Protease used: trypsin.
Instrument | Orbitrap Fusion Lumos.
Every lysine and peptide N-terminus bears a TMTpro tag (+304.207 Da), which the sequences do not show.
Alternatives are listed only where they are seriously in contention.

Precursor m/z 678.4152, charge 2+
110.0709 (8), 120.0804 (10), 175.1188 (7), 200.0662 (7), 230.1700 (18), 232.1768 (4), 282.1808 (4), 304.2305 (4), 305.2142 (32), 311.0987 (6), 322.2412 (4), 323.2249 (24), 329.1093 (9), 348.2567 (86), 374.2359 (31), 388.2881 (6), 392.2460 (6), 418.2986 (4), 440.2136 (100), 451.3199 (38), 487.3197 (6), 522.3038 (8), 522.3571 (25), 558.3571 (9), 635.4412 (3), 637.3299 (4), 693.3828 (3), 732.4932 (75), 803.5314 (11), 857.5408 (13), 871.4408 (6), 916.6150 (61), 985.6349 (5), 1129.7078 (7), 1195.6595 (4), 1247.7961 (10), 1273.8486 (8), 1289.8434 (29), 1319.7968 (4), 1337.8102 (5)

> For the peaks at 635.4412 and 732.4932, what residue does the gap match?
The peaks are 97.0520 apart, matching proline (P) with residue mass 97.0528.

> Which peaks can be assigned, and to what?
451.3199 is y1 +K | 635.4412 is y3 +AI | 732.4932 is y4 +P | 803.5314 is y5 +A | 305.2142 is cleaved tag

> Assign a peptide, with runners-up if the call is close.
M[Oxidation]TAPAIK
Posterior probability: 95%

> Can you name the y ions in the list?
y1, y3, y4 and y5.

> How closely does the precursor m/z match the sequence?
Referenced to the computed m/z of 678.4143, the error is +1.4 ppm.